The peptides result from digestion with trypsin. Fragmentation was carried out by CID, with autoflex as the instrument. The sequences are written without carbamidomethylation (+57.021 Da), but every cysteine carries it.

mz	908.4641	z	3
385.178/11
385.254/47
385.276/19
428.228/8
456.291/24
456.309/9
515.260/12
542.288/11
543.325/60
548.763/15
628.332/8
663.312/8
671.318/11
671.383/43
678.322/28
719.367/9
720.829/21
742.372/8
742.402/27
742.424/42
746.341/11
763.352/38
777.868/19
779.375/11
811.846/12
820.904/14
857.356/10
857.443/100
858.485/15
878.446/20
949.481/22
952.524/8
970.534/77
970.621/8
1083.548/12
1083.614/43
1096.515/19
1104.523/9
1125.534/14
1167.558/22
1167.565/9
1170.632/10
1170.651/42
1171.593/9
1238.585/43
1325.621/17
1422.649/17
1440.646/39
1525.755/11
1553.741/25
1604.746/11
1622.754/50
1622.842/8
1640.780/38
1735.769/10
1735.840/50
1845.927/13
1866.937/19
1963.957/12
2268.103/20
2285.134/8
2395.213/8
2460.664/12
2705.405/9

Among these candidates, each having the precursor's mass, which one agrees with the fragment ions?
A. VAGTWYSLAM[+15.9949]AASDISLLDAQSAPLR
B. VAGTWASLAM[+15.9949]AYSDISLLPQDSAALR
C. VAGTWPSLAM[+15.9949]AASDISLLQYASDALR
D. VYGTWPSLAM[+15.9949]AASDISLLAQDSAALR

Candidate A, VAGTWYSLAM[+15.9949]AASDISLLDAQSAPLR.

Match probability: 99%
Fragment assignments:
385.25: y3
456.29: y4
543.33: y5
671.38: y6
742.42: y7
857.44: y8
970.53: y9
1083.61: y10
1170.65: y11
1845.93: y18
2395.21: y22
515.26: b5
678.32: b6
878.45: b8
949.48: b9
1096.52: b10
1167.56: b11
1238.59: b12
1325.62: b13
1440.65: b14
1553.74: b15
1640.78: b16
1866.94: b18
2268.10: b22
952.52: y9-H2O
1422.65: b14-H2O
1622.75: b16-H2O
1735.84: b17-H2O
1963.96: b19-H2O